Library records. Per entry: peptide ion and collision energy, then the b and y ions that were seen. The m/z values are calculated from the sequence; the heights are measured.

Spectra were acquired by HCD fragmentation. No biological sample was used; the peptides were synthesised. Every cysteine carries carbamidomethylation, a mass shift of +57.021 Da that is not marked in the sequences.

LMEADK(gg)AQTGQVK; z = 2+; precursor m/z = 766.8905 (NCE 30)
<peaks>
147.113;30 y1
245.132;64 b2
246.181;27 y2
374.174;43 b3
431.261;41 y4
445.212;11 b4
487.275;14 y8++
532.309;59 y5
544.788;12 y9++
560.238;14 b5
580.307;24 y10++
644.828;42 y11++
660.367;47 y6
710.348;63 y12++
731.405;100 y7
802.376;15 b6
873.413;12 b7
973.543;49 y8
1001.472;10 b8
1088.569;67 y9
1102.520;5 b9
1159.607;71 y10
1287.600;4 b11
1288.649;69 y11
1386.668;4 b12
1419.690;5 y12
</peaks>

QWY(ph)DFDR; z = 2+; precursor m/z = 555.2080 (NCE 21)
<peaks>
175.119;34 y1
290.146;33 y2
315.145;4 b2
437.214;29 y3
491.179;8 y6++
552.241;50 y4
795.271;100 y5
981.350;6 y6
</peaks>

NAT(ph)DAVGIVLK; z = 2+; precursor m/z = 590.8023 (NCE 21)
<peaks>
147.113;28 y1
186.087;63 b2
260.197;26 y2
359.265;69 y3
367.101;16 b3
482.128;16 b4
529.371;100 y5
533.781;25 y10++
553.165;30 b5
628.439;46 y6
652.234;11 b6
699.476;40 y7
814.503;48 y8
822.339;13 b8
921.408;12 b9
995.517;74 y9
</peaks>

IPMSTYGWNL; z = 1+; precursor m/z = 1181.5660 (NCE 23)
<peaks>
530.264;16 b5
652.309;20 y5
693.328;69 b6
750.349;35 b7
753.357;16 y6
840.389;24 y7
936.428;100 b8
1050.471;93 b9
1068.482;56 y9
</peaks>

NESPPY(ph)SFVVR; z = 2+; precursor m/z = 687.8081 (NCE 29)
<peaks>
175.119;3 y1
244.093;15 b2
274.187;1 y2
331.125;6 b3
373.256;1 y3
474.223;9 y7++
522.749;100 y8++
566.265;10 y9++
850.386;2 y6
947.439;18 y7
1044.491;35 y8
1131.523;11 y9
</peaks>

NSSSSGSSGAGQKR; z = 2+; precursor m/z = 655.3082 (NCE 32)
<peaks>
175.119;33 y1
202.082;85 b2
289.114;11 b3
303.214;9 y2
352.196;3 y7++
395.712;7 y8++
424.223;10 y9++
431.272;4 y3
463.178;4 b5
467.739;24 y10++
488.294;24 y4
511.255;29 y11++
554.771;54 y12++
559.331;12 y5
598.287;43 y13++
616.353;46 y6
703.385;58 y7
790.417;42 y8
847.438;100 y9
934.470;93 y10
1021.502;94 y11
1108.534;65 y12
</peaks>

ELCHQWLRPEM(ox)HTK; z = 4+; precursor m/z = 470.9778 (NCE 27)
<peaks>
147.113;6 y1
193.113;1 y3++
243.134;3 b2
248.160;10 y2
266.631;7 y4++
379.679;3 y6++
385.219;4 y3
447.896;1 y10+++
457.729;17 y7++
493.582;56 y11+++
514.271;40 y8++
532.255;1 y4
546.926;100 y12+++
578.933;11 b13+++
584.620;11 y13+++
607.311;15 y9++
671.340;14 y10++
739.870;4 y11++
758.350;1 y6
</peaks>

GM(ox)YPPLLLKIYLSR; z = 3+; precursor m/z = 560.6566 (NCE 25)
<peaks>
205.064;33 b2
368.127;8 b3
538.298;2 y4
608.395;12 y10++
651.382;3 y5
656.921;100 y11++
738.453;91 y12++
779.477;2 y6
892.561;2 y7
1215.782;4 y10
</peaks>

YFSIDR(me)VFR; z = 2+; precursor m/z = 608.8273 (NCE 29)
<peaks>
175.119;42 y1
296.190;100 y4++
311.139;20 b2
322.187;5 y2
353.703;3 y5++
398.171;10 b3
410.245;1 y6++
421.256;6 y3
453.761;8 y7++
527.296;9 y8++
591.373;6 y4
626.282;7 b5
706.399;1 y5
796.399;4 b6
895.467;5 b7
906.516;3 y7
1042.536;28 b8
</peaks>